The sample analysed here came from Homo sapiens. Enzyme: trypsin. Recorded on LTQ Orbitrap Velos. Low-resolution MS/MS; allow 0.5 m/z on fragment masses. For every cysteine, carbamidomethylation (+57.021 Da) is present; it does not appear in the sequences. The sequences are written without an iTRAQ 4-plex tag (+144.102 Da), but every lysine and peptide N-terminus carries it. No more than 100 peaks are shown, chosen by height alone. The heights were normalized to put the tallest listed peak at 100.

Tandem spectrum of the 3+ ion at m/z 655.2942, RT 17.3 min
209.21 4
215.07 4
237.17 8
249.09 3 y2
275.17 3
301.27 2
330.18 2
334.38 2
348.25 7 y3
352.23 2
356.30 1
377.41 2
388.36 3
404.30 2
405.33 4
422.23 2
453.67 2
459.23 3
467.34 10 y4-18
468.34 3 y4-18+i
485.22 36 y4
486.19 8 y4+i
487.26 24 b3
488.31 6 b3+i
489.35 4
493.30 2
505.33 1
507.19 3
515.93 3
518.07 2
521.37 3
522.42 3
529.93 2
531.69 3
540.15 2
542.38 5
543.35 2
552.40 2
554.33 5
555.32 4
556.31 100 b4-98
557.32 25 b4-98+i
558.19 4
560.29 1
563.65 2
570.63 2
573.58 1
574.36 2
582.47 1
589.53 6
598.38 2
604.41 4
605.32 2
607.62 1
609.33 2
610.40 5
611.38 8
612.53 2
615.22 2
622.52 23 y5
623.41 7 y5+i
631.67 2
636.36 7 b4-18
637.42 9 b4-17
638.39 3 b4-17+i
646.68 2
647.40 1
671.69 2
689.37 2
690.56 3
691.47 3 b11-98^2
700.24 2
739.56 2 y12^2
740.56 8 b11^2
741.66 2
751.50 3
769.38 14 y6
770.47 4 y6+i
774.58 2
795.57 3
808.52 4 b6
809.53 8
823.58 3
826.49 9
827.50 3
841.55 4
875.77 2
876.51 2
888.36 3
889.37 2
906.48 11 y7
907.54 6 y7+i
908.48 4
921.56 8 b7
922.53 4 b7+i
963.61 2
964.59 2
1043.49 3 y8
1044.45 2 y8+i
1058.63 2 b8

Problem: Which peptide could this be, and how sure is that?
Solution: RGES[+79.9663]PGLHHFHHVDD [confident]

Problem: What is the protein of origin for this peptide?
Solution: Isoform 5 of Regulation of nuclear pre-mRNA domain-containing protein 2 (RPRD2, Q5VT52-5), residues 920 to 934.

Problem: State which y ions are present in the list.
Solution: y2, y3, y4, y5, y6, y7, y8 and y12.